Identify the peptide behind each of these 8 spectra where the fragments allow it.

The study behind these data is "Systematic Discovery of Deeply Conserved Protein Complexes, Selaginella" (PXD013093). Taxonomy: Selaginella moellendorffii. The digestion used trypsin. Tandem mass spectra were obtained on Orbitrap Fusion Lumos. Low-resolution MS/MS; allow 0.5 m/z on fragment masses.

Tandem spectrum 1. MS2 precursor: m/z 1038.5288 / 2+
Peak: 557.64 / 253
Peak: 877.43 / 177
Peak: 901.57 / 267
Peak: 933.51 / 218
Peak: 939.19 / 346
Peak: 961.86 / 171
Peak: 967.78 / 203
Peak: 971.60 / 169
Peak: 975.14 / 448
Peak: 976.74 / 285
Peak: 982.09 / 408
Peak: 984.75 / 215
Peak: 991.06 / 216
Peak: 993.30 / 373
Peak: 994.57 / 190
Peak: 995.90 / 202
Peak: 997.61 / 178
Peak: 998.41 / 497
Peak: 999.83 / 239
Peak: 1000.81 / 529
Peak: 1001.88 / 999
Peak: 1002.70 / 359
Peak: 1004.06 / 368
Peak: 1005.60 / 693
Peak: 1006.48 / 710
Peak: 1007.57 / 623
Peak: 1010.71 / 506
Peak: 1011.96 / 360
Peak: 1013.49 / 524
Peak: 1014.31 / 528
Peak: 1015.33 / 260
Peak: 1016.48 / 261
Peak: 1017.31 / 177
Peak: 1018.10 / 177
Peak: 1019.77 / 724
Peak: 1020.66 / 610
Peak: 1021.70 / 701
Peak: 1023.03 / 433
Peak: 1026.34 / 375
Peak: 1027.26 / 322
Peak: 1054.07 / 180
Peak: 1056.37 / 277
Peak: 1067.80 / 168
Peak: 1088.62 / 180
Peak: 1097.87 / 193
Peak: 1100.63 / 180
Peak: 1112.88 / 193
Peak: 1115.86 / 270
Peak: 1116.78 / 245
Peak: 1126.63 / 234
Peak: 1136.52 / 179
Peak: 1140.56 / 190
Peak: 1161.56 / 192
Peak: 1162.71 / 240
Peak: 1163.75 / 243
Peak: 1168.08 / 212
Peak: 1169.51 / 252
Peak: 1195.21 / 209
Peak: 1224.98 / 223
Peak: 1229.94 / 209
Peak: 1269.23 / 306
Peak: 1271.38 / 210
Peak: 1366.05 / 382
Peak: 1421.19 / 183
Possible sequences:
- KYAQDNQISLSGVAGTGPGGR | 60%
Peak annotations: b10 1161.56; a8 933.51

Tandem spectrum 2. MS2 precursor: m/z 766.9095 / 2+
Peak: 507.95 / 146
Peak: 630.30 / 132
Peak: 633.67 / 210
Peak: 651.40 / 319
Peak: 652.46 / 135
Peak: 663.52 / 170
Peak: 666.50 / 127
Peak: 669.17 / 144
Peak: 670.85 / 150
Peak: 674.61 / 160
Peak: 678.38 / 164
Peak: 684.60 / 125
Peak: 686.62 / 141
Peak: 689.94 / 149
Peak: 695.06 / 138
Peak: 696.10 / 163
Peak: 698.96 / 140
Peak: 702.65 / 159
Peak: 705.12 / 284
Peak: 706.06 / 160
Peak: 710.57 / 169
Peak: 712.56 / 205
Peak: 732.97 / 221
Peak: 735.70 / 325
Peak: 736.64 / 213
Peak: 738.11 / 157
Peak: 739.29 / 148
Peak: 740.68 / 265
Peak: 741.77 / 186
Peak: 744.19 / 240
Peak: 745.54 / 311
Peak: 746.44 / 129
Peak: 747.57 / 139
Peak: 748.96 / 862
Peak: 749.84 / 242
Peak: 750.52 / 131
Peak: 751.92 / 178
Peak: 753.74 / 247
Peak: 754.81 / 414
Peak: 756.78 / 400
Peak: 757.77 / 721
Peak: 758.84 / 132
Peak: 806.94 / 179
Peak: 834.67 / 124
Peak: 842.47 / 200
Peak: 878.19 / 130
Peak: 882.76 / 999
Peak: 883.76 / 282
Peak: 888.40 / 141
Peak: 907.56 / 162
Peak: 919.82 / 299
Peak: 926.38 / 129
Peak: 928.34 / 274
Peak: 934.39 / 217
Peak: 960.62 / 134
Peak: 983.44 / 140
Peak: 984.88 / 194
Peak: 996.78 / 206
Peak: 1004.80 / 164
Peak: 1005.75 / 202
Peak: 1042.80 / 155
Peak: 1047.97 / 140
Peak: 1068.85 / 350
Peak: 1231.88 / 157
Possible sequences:
- TAEYWPLVLDVAR | 90%
Precursor mass error: +0.6 ppm
Share of listed intensity explained: 22%
Order taken from the database: T1-E3, P6-V8, L9-R13
Peak annotations: y8 882.76; y9 1068.85; y10 1231.88; b5 651.40; b8 960.62; precursor-H2O(2+) 757.77; b5+i 652.46; y8+i 883.76

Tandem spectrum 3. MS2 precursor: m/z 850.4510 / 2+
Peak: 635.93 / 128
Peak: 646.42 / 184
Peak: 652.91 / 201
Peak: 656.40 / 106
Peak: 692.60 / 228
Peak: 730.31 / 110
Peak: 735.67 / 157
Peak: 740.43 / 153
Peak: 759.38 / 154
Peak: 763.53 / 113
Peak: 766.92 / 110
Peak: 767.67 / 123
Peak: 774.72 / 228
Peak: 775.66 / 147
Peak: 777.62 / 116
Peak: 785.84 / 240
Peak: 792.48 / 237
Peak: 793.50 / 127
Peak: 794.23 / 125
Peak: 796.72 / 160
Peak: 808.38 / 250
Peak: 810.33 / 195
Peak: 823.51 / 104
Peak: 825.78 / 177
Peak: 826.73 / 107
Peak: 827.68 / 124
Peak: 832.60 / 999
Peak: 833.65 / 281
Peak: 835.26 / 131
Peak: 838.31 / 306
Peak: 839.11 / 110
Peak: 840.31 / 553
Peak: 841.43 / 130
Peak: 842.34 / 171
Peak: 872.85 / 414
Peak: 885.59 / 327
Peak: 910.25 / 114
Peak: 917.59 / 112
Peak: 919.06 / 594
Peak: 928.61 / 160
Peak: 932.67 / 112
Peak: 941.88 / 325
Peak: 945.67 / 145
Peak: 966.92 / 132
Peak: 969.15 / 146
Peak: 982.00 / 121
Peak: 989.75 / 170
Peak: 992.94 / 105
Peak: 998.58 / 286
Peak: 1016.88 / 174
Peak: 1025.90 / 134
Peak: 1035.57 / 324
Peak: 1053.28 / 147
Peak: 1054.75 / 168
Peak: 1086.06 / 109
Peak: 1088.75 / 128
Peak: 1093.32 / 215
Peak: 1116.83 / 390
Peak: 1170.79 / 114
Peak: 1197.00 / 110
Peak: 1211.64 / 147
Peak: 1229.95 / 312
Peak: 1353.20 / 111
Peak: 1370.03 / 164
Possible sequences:
- GVSNIIDEILEWSPK | 90%
Precursor mass error: +2.7 ppm
Share of listed intensity explained: 15%
Order taken from the database: G1-I5, D7-E8, E11-W12, S13-K15
Peak annotations: y5 646.42; y7 872.85; y9 1116.83; y10 1229.95; b9 941.88; b10 1054.75; b12 1370.03

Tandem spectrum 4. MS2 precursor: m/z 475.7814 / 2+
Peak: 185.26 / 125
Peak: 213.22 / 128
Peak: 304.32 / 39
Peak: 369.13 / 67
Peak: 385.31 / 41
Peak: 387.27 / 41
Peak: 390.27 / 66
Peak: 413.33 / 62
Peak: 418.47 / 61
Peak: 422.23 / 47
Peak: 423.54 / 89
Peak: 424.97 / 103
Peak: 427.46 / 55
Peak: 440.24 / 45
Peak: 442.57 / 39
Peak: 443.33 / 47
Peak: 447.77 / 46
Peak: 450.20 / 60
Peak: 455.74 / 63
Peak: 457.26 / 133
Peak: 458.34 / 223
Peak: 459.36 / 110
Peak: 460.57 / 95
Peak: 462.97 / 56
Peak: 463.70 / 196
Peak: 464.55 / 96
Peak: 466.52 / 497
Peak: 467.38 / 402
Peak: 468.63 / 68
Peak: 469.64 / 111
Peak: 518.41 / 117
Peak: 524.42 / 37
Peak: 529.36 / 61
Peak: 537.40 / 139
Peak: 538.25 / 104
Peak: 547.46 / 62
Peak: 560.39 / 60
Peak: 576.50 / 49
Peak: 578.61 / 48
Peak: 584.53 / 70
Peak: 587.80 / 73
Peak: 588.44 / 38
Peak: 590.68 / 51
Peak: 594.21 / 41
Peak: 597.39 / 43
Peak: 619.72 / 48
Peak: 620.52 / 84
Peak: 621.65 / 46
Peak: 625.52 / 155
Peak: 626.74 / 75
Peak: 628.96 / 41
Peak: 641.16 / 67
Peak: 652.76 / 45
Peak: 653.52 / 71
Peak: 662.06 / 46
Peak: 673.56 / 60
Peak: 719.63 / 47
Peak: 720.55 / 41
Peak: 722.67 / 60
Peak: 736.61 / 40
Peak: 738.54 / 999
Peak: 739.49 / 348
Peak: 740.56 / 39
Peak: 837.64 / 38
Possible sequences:
- VLLSYLDK | 90%
Precursor mass error: -0.2 ppm
Share of listed intensity explained: 36%
Order taken from the database: V1-L2, L6-K8
Peak annotations: y5 625.52; y6 738.54; b2 213.22; b4 413.33; b5 576.50; a2 185.26; precursor-H2O(2+) 466.52; y6+i 739.49

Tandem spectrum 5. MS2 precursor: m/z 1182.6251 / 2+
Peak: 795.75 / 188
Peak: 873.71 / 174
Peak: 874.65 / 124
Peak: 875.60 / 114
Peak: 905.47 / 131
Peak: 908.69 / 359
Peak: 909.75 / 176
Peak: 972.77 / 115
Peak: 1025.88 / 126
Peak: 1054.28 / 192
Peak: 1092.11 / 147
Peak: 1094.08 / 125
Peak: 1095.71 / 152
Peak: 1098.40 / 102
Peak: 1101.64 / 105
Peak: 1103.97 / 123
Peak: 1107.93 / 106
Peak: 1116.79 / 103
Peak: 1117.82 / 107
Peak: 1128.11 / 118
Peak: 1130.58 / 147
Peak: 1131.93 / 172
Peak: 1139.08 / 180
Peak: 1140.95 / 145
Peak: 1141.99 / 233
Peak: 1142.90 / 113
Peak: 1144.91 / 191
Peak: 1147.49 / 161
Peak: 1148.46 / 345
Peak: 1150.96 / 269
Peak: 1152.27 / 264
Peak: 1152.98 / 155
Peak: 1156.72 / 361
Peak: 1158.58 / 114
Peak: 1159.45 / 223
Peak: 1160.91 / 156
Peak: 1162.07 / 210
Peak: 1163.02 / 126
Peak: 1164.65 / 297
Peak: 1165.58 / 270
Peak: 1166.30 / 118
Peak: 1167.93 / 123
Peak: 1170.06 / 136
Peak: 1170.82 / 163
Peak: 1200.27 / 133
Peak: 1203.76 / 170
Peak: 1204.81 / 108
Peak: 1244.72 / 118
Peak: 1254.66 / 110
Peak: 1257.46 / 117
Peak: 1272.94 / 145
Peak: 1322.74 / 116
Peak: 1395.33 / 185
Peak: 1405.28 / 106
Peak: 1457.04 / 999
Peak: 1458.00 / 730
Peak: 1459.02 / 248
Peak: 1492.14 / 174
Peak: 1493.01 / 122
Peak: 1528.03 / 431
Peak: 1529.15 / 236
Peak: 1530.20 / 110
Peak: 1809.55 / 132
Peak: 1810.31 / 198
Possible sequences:
- LAEELPALAPGVGSSVPTADGGSLR | 90%
Precursor mass error: +1.0 ppm
Share of listed intensity explained: 36%
Order taken from the database: L1-L5, P6-L8, P10-V12, G13-S15, P17-R25
Peak annotations: y9 873.71; y10 972.77; y13 1203.76; y16 1457.04; y17 1528.03; y20(2+) 905.47; b9 908.69; b12 1162.07; b16 1492.14; y9+i 874.65; b9+i 909.75; b12+i 1163.02; y13+i 1204.81; y16+i 1458.00; b16+i 1493.01; y17+i 1529.15

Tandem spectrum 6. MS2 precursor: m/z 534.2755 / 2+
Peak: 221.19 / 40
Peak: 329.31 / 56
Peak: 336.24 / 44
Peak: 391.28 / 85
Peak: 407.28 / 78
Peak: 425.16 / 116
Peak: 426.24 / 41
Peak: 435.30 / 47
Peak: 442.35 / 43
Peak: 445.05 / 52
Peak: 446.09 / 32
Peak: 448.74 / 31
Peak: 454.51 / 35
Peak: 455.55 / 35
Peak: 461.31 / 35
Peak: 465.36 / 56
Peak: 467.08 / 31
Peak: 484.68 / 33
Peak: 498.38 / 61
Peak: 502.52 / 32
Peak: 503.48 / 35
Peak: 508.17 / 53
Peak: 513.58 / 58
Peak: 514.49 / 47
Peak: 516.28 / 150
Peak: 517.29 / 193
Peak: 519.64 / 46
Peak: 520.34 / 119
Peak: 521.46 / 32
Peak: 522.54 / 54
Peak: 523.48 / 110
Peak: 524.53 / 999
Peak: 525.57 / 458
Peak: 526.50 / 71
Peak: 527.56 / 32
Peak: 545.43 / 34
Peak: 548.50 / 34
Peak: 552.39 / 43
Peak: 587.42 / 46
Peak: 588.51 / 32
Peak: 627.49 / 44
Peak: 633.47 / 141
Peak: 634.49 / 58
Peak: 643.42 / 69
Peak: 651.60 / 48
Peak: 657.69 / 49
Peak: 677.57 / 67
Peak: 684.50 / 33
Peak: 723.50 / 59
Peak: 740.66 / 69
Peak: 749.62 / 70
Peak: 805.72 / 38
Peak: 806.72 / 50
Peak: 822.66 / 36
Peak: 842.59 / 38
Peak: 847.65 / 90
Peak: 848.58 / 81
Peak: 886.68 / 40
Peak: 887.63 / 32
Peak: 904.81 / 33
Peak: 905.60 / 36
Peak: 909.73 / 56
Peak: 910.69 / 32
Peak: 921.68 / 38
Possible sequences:
- YGDVLEPFK | 99%
Precursor mass error: +2.7 ppm
Share of listed intensity explained: 14%
Order taken from the database: Y1-G2, P7-K9
Peak annotations: y3 391.28; y4 520.34; y5 633.47; y7 847.65; b2 221.19; b3 336.24; b4 435.30; b5 548.50; y4+i 521.46; y5+i 634.49

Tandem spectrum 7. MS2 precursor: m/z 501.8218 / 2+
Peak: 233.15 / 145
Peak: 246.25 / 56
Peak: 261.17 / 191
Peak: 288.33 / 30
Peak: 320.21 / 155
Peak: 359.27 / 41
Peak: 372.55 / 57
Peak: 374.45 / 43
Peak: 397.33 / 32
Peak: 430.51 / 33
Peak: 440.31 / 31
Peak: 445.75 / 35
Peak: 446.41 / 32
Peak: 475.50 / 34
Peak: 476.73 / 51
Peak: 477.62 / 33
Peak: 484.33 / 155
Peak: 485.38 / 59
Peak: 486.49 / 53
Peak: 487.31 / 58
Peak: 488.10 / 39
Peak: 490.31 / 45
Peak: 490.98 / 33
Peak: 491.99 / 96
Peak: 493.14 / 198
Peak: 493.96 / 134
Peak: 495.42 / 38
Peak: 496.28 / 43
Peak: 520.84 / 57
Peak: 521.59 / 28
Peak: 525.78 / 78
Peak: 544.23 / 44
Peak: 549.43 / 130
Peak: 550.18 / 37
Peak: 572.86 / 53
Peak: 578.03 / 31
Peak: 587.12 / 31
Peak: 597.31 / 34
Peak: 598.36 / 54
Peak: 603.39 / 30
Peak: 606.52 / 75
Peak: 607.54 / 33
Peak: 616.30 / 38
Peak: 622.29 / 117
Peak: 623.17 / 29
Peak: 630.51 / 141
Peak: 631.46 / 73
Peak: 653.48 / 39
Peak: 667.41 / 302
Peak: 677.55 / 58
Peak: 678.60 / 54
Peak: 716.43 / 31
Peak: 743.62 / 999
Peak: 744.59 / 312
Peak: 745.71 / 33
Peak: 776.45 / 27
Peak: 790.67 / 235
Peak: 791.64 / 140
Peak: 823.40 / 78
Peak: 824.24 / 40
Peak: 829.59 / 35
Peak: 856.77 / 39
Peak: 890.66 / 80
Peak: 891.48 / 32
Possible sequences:
- VLLAFQAIK | 95%
Precursor mass error: +1.7 ppm
Share of listed intensity explained: 38%
Order taken from the database: V1-L2, F5-A7
Peak annotations: y5 606.52; y6 677.55; y7 790.67; b4 397.33; b7 743.62; b8 856.77; precursor-H2O(2+) 493.14; y5+i 607.54; b7+i 744.59; y7+i 791.64

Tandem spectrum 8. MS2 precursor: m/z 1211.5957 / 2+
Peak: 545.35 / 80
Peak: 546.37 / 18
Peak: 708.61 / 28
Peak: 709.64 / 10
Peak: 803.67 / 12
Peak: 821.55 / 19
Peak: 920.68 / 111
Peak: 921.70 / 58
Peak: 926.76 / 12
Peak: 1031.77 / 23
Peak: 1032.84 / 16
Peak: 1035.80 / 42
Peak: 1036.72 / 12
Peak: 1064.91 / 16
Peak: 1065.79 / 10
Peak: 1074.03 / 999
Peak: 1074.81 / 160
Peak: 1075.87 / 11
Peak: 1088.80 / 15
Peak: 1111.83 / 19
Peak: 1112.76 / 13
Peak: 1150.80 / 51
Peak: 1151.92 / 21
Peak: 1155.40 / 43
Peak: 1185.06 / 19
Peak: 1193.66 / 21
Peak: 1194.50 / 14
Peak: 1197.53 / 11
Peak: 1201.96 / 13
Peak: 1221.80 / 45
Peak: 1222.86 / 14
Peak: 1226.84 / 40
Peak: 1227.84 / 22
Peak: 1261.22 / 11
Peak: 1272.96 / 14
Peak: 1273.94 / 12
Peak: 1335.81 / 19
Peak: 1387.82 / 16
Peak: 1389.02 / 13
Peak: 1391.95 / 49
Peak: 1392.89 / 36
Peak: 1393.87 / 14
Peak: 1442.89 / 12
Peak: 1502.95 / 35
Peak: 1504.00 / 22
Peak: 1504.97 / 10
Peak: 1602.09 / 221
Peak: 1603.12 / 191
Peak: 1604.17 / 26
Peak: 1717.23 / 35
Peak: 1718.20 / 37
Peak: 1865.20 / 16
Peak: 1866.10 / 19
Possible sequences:
- IYPGGAFDPLGLADDPDTFAELK | 99%
Precursor mass error: +1.2 ppm
Share of listed intensity explained: 40%
Order taken from the database: Y2-F7, P9-L10, P16-D17, T18-K23
Peak annotations: y6 708.61; y8 920.68; y9 1035.80; y10 1150.80; y11 1221.80; y13 1391.95; y15 1602.09; y16 1717.23; y22(2+) 1155.40; b10 1031.77; b11 1088.80; b15 1502.95; y6+i 709.64; y8+i 921.70; b10+i 1032.84; y9+i 1036.72; y10+i 1151.92; y11+i 1222.86; y13+i 1392.89; b15+i 1504.00; y15+i 1603.12; y16+i 1718.20